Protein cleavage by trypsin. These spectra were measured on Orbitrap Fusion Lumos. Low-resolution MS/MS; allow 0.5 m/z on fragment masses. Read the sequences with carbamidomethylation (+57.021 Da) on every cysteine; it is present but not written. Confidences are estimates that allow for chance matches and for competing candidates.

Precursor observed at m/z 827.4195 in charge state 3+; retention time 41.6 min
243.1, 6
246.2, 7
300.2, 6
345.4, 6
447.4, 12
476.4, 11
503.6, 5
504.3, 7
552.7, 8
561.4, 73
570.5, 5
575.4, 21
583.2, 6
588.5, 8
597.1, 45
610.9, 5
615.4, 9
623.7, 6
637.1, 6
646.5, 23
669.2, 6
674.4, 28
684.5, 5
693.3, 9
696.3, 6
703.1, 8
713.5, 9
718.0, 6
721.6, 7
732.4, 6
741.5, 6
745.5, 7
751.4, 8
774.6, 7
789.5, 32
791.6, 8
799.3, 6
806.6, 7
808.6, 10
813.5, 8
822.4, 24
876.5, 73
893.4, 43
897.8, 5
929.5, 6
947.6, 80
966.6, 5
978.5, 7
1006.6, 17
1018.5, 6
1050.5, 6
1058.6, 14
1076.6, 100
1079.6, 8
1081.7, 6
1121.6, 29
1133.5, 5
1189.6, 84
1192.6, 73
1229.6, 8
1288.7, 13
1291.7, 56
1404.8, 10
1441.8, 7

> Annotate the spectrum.
- 246.2: y2
- 447.4: b9^2
- 476.4: y4
- 504.3: b5-18
- 561.4: b11^2
- 575.4: y5
- 597.1: b12^2
- 646.5: b13^2
- 674.4: y6
- 703.1: b14^2
- 751.4: b7
- 789.5: y7
- 822.4: b8
- 876.5: y8
- 893.4: b9
- 929.5: y9-18
- 947.6: y9
- 978.5: a10
- 1006.6: b10
- 1058.6: y10-18
- 1076.6: y10
- 1121.6: b11
- 1189.6: y11
- 1192.6: b12
- 1288.7: y12
- 1291.7: b13
- 1404.8: b14

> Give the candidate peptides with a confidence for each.
1. AELAHDNAALDAVIEASDVVMVAR | 99%

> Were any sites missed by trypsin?
The peptide contains none.

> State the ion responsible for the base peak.
That's y10 at m/z 1076.6, in other words the last 10 residues (EASDVVMVAR), charge 1+.